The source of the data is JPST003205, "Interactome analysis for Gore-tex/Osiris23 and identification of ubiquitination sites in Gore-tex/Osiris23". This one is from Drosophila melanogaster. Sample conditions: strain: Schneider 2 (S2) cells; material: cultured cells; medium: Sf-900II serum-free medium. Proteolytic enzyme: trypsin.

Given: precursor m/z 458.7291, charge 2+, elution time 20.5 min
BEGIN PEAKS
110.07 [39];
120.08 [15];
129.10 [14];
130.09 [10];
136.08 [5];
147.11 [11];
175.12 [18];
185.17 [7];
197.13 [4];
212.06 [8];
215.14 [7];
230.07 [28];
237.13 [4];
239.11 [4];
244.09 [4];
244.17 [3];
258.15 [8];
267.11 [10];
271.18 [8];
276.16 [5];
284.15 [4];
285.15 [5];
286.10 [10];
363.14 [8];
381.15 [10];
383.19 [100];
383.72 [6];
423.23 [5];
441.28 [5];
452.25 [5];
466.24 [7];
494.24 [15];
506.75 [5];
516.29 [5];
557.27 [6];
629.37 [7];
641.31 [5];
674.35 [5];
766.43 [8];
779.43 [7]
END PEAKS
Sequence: HENIFEK
Posterior probability: 99%
Modifications: none | Chemical formula: C41H61N11O13 | Calculated mass: 915.4450 Da | Explained intensity: 38%
Labelled peaks: 110.07 = immonium H, 120.08 = immonium F, 129.10 = y1-H2O, 130.09 = y1-NH3, 147.11 = y1, 239.11 = a2, 258.15 = y2-H2O, 267.11 = b2, 276.16 = y2, 363.14 = b3-H2O, 381.15 = b3, 423.23 = y3, 466.24 = a4, 494.24 = b4, 641.31 = b5